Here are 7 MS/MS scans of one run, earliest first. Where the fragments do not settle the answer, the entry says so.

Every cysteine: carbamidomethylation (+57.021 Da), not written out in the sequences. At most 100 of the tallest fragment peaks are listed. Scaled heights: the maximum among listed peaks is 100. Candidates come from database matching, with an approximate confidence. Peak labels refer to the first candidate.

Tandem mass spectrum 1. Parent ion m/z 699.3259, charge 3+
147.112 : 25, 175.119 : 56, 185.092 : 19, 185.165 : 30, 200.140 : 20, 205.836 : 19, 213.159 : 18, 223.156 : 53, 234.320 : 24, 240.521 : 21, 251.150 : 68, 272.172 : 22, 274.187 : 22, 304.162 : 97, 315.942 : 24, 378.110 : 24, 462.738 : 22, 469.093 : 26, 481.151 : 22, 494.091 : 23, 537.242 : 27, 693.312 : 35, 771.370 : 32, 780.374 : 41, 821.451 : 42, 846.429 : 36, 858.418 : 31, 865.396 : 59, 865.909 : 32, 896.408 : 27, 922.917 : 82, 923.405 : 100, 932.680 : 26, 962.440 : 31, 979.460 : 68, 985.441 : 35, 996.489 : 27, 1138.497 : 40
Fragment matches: 175.12 (y1); 304.16 (y2); 865.40 (y14 2+); 922.92 (y15 2+); 979.46 (y16 2+); 251.15 (b2); 537.24 (b5); 896.41 (b15 2+); 223.16 (a2); 693.31 (prec-NH3 3+)
Rank 1: HLDGNPWLQTDRNEDER with an M+1 precursor - 0.90
Source protein: Myo-inositol catabolism protein IolB (ANACAC_03487, B0MIN2) | Residues: 238-254 | Species: Anaerostipes caccae

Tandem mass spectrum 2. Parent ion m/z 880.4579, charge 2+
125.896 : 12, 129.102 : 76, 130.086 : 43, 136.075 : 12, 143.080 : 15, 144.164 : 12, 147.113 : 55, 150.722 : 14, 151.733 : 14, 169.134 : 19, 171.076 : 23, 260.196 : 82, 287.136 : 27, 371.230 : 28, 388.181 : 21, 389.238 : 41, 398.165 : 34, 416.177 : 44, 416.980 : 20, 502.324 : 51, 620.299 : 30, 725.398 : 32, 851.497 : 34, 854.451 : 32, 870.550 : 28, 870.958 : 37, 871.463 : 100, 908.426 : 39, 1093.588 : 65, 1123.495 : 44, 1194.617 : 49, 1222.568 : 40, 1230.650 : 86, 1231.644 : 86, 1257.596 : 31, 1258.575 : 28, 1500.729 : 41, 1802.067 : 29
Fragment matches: 147.11 (y1); 260.20 (y2); 389.24 (y3); 502.32 (y4); 851.50 (y7); 1093.59 (y9); 1230.65 (y10); 416.18 (b4); 908.43 (b8); 1257.60 (b11); 129.10 (y1-H2O); 130.09 (y1-NH3); 371.23 (y3-H2O); 398.17 (b4-H2O); 620.30 (b11-H2O 2+); 388.18 (a4); 870.96 (prec-H2O 2+); 287.14 (SAQ internal); 136.08 (imm Y); 871.46 (prec-H2O 2+ isotope); 1231.64 (y10 isotope)
Rank 1: ESAQIHNQYSVLELK with an M+1 precursor - 0.99
Source protein: Oxidoreductase, NAD-binding domain protein (ANACAC_01619, B0MDH6) | Residues: 294-308 | Species: Anaerostipes caccae

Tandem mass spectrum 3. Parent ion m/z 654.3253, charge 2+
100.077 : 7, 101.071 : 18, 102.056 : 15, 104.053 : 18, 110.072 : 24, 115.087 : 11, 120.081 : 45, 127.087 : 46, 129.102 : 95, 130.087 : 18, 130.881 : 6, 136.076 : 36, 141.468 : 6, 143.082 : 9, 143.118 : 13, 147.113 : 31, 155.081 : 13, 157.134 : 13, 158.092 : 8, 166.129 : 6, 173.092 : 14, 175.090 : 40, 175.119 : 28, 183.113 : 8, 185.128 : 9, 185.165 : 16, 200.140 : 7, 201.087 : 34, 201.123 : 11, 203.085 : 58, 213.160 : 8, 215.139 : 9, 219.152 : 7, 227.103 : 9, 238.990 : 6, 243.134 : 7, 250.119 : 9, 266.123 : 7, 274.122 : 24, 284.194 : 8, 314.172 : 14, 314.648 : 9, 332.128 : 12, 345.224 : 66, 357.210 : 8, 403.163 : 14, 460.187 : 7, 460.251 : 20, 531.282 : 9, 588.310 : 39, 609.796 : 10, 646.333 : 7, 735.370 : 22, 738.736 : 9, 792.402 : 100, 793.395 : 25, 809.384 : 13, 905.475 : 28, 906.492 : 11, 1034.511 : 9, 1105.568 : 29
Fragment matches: 175.12 (y1); 345.22 (y3); 460.25 (y4); 531.28 (y5); 588.31 (y6); 735.37 (y7); 792.40 (y8); 905.48 (y9); 1034.51 (y10); 1105.57 (y11); 203.09 (b2); 274.12 (b3); 403.16 (b4); 158.09 (y1-NH3); 609.80 (y12-H2O 2+); 175.09 (a2); 173.09 (AE-CO internal); 201.09 (AE internal); 215.14 (EL-CO internal); 243.13 (EL internal); 314.17 (AEL internal); 332.13 (MAE internal); 102.06 (imm E); 104.05 (imm M); 120.08 (imm F)
Rank 1: AMAELGFGAN[Deamidated]AVR - 0.99
Mass error: +1.6 ppm | Source protein: 4-hydroxy-tetrahydrodipicolinate synthase (dapA, B0M935) | Residues: 260-272 | Species: Anaerostipes caccae

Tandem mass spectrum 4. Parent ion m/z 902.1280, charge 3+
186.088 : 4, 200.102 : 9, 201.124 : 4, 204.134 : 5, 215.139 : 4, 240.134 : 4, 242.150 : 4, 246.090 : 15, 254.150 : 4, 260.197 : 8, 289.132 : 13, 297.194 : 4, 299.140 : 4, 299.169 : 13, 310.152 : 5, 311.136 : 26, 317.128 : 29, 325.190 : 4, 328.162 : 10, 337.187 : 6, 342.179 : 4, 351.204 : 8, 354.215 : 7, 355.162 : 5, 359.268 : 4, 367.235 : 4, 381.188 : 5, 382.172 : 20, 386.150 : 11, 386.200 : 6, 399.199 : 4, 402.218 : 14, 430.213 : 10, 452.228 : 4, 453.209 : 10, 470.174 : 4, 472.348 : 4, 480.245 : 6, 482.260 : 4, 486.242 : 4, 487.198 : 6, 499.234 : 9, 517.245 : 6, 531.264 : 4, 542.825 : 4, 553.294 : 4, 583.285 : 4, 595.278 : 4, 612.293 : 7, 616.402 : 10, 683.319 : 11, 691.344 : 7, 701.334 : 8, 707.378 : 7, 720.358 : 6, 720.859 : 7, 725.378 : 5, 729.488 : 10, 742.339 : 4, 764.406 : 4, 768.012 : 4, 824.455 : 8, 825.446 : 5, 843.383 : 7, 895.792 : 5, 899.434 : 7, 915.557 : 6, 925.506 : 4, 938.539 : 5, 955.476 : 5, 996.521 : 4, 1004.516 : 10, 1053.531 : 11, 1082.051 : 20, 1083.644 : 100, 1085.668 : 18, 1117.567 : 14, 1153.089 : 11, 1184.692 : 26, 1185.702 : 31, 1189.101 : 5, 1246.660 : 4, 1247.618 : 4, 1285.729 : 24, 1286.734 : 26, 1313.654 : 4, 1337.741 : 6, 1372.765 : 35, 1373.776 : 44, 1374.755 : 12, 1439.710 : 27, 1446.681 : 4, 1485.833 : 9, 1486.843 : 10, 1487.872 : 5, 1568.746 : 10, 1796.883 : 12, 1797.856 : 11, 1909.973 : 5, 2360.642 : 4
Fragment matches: 204.13 (y2); 351.20 (y3); 480.25 (y4); 595.28 (y5); 742.34 (y6); 843.38 (y7); 1439.71 (y12); 720.36 (y12 2+); 1568.75 (y13); 1796.88 (y15); 1909.97 (y16); 955.48 (y16 2+); 1053.53 (y18 2+); 1082.05 (y19 2+); 1117.57 (y20 2+); 1153.09 (y21 2+); 200.10 (b2); 328.16 (b3); 399.20 (b4); 289.13 (y5-H2O 2+); 310.15 (b3-H2O); 311.14 (b3-NH3); 381.19 (b4-H2O); 382.17 (b4-NH3); 452.23 (b5-H2O); 453.21 (b5-NH3); 1004.52 (b11-H2O); 1246.66 (b13-H2O); 1247.62 (b13-NH3); 895.79 (prec-H2O 3+); 254.15 (GPV internal); 325.19 (AGPV internal); 342.18 (AQAA internal); 367.24 (GPVI internal); 720.86 (y12 2+ isotope)
Rank 1: QAQAAAGPVIDIEPKEEITFDEFGK with an M+1 precursor - 0.99
Source protein: Methionine--tRNA ligase (metG, B0MFJ8) | Residues: 526-550 | Species: Anaerostipes caccae

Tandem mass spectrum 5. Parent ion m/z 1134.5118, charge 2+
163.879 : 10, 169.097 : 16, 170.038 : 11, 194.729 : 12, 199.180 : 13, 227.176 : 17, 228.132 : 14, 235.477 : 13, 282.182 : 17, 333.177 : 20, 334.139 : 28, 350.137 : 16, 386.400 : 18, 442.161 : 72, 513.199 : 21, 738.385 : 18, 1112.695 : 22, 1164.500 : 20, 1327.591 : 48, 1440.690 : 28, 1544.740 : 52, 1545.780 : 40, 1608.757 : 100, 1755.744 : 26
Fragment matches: 333.18 (y3); 1327.59 (y11); 1608.76 (y14); 442.16 (b3); 513.20 (b4); 169.10 (PA internal); 228.13 (QV internal); 282.18 (PAI internal); 334.14 (DAF internal); 350.14 (YDA internal)
Rank 1: YYDAFPAIVEDYM[Oxidation]NQVN[Deamidated]AK - 0.75; alternatively YYDAFPAIVEDYM[Oxidation]N[Deamidated]QVNAK - 0.05

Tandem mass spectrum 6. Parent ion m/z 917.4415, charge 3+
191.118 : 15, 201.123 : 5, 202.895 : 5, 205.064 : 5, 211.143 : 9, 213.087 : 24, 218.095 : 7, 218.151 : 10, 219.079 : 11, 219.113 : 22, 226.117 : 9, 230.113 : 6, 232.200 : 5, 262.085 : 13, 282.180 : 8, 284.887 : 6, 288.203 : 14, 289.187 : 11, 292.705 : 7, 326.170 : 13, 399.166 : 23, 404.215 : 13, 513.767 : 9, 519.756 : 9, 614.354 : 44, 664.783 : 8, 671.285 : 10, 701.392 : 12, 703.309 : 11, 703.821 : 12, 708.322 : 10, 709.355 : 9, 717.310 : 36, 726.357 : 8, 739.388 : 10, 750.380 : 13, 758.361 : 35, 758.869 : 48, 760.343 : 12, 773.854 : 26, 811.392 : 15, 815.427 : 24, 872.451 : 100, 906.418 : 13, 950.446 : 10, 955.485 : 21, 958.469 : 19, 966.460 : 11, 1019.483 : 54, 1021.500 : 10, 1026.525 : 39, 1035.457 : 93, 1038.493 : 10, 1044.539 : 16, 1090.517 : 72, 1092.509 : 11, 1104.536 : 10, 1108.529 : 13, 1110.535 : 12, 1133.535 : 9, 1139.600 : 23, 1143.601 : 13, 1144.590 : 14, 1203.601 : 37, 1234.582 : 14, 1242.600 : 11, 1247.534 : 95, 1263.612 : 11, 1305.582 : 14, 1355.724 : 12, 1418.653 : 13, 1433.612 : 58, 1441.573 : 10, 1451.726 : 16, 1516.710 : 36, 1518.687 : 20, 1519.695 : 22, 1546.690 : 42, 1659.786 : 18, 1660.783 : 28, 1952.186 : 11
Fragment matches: 218.15 (y2); 289.19 (y3); 404.22 (y4); 614.35 (y6); 701.39 (y7); 815.43 (y9); 872.45 (y10); 1019.48 (y11); 1090.52 (y12); 1203.60 (y13); 906.42 (b8); 1035.46 (b9); 1247.53 (b11); 1433.61 (b12); 717.31 (b12 2+); 1546.69 (b13); 773.85 (b13 2+); 1659.79 (b14); 201.12 (y2-NH3); 955.49 (y11-CH4SO); 1026.53 (y12-CH4SO); 1139.60 (y13-CH4SO); 230.11 (a3); 205.06 (M[Oxidation]G internal); 211.14 (PI internal); 213.09 (PD internal); 219.08 (AM[Oxidation] internal); 262.09 (M[Oxidation]GG internal); 326.17 (PID internal); 399.17 (PDW internal); 1660.78 (b14 isotope)
Rank 1: GAEVMRDFEPDWIIAM[Oxidation]GGGSPIDAAK with an M+1 precursor - 0.99
Source protein: NADPH-dependent butanol dehydrogenase (adh, B0ME48) | Residues: 75-100 | Species: Anaerostipes caccae

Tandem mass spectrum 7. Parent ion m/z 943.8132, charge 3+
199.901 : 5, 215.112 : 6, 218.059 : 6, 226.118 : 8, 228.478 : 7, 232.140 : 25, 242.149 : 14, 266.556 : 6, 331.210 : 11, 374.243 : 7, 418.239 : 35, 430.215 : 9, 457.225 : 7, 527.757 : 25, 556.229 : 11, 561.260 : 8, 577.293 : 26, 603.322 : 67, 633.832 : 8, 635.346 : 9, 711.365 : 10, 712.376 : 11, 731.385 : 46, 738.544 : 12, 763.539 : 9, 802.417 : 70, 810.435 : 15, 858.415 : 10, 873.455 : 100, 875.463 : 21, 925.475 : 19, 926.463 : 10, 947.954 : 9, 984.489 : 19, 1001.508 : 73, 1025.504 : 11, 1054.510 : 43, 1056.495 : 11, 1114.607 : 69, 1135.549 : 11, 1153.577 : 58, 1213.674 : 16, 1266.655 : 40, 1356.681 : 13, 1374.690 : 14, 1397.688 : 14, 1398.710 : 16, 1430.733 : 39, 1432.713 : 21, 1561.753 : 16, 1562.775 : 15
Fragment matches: 232.14 (y2); 331.21 (y3); 418.24 (y4); 603.32 (y6); 731.39 (y7); 802.42 (y8); 873.46 (y9); 1001.51 (y10); 1114.61 (y11); 1213.67 (y12); 1430.73 (y14); 1561.75 (y15); 242.15 (b3); 711.37 (b7); 810.44 (b8); 925.48 (b9); 1054.51 (b10); 527.76 (b10 2+); 1153.58 (b11); 577.29 (b11 2+); 1266.66 (b12); 633.83 (b12 2+); 1397.69 (b13); 215.11 (y2-NH3); 984.49 (y10-NH3); 1356.68 (y13-NH3); 1135.55 (b11-H2O); 218.06 (GC internal); 430.22 (GCVL internal); 556.23 (PEDVD internal)
Rank 1: AGIKPEDVDEVLMGCVLQAAQGQSVGR with an M+2 precursor - 0.99
Source protein: Acetyl-CoA acetyltransferase (HMP0721_1667, E6MHW2) | Residues: 47-73 | Species: Pseudoramibacter alactolyticus

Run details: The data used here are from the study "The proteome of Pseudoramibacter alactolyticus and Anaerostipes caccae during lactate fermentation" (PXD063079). The study covers Anaerostipes caccae and Pseudoramibacter alactolyticus. Conditions of this sample: material: cells; time: mid-exponential phase. Proteolysis: trypsin. The peptide ions were fragmented by HCD; the mass spectrometer was Q Exactive.